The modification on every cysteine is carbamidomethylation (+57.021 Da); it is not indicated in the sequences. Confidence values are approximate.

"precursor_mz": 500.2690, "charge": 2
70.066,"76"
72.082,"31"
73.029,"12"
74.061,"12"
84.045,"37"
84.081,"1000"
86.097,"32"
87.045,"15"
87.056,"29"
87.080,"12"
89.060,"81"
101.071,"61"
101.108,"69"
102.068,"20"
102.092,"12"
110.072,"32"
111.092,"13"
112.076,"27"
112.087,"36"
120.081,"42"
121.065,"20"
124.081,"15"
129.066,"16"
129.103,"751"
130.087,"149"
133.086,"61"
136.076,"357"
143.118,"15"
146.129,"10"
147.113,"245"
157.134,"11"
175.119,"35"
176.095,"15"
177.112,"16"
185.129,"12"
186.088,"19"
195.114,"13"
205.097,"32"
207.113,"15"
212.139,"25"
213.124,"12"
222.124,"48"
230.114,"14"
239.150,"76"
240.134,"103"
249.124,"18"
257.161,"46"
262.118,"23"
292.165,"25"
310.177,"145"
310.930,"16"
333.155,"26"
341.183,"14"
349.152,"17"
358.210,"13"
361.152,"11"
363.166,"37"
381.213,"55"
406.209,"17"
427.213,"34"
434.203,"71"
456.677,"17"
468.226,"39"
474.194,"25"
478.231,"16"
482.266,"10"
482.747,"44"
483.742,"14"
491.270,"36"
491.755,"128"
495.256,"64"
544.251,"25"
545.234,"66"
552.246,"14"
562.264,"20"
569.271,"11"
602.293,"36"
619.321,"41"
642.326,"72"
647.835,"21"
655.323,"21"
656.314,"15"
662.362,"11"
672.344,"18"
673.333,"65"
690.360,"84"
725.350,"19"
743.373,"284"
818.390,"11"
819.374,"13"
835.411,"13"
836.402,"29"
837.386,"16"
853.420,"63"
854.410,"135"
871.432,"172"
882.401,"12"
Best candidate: KQTFNAYK
Estimated confidence: almost certain
Modified residues: none | Elemental formula: C46H70N12O13 | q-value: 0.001 | Order taken from the database: none
Fragment annotation:
74.061  imm. T
84.045  imm. Q-NH3
84.081  imm. K-NH3
87.056  imm. N
101.071  imm. Q
101.108  a1
120.081  imm. F
129.103  y1-H2O
130.087  y1-NH3
136.076  imm. Y
147.113  y1
186.088  NA internal
230.114  QT internal
239.150  b2-H2O
240.134  b2-NH3
249.124  TF internal
257.161  b2
262.118  FN internal
292.165  y2-H2O
310.177  y2
333.155  FNA internal
341.183  b3-NH3
349.152  NAY internal
358.210  b3
363.166  TFN internal
381.213  y3
427.213  b7²⁺
434.203  TFNA internal
478.231  y4-NH3
491.755  parent-NH3²⁺
495.256  y4
602.293  b5-NH3
619.321  b5
642.326  y5
662.362  a6
672.344  b6-H2O
673.333  b6-NH3
690.360  b6
743.373  y6
835.411  b7-H2O
836.402  b7-NH3
853.420  b7
854.410  y7-NH3
871.432  y7

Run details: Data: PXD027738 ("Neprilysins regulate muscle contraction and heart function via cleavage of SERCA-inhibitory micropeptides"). Taxon: Drosophila melanogaster. Sample conditions: material: third instar larvae; genotype: mef2-Gal4 > UAS-Nep4A::roGFP (muscle overexpression of GFP-tagged Nep4); treatment: bait: Nep4A::roGFP; extract: anti-GFP pull-down, on-bead tryptic digest. Protein digestion was performed with trypsin. Run on Q Exactive.